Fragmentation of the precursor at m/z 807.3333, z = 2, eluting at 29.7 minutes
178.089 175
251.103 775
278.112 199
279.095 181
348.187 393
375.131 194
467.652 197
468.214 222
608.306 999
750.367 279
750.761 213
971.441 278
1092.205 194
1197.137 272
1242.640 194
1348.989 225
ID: DYNSYMTMPYSNK (0.90)
Modified residues: none
Theoretical neutral mass: 1612.6538 Da
Error: -1.1 ppm
Bonds covered: 4 of 12
Fragment annotation: 348.187 = y3, 608.306 = y5, 971.441 = y8, 279.095 = b2, 375.131 = b3-H2O, 251.103 = a2, 278.112 = internal YN

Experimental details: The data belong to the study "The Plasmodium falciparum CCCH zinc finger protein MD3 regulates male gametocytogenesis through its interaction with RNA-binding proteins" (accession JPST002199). Experimental condition: organism: Plasmodium falciparum. Enzyme: trypsin. MS/MS fragmentation: HCD.